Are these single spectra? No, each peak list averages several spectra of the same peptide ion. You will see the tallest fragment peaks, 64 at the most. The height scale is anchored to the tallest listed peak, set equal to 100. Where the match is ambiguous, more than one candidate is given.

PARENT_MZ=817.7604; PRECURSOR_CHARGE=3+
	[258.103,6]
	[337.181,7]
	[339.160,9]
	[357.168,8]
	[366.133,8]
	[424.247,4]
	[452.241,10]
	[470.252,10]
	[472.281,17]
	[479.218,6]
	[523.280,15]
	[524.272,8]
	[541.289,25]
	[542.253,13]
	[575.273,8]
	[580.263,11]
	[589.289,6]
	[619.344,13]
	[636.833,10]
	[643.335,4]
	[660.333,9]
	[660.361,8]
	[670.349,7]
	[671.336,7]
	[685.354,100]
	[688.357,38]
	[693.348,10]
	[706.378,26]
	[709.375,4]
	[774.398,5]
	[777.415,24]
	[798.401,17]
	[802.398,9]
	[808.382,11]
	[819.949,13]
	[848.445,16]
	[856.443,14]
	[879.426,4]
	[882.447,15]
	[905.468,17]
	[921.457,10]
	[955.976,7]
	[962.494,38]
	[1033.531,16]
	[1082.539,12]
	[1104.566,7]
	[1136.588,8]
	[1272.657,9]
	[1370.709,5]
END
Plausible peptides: {"EQVLAFPAPEPPAAAGGAASFPSLR": 0.99}
PTMs: none | Formula: C112H171N29O33 | Theoretical neutral mass: 2450.2594 Da | Intensity explained: 79% | Backbone bonds with an ion: 17 of 24
Fragment matches: b2+ 258.103; int PPAA 337.181; b3-H2O+ 339.160; b3+ 357.168; b4-H2O+ 452.241; b4+ 470.252; y4+ 472.281; b5-H2O+ 523.280; b5-NH3+ 524.272; b5+ 541.289; int PAPEPP 589.289; y5+ 619.344; y14++ 636.833; a6+ 660.361; b6-H2O+ 670.349; b6-NH3+ 671.336; y15++ 685.354; b6+ 688.357; y6+ 706.378; y7+ 777.415; y17++ 798.401; y8+ 848.445; b8+ 856.443; y19++ 882.447; y9+ 905.468; y20++ 955.976; y10+ 962.494; y11+ 1033.531; b10+ 1082.539; y12+ 1104.566; y14+ 1272.657

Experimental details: Sample source (organism): Zea mays. Fragment ions were generated by CID.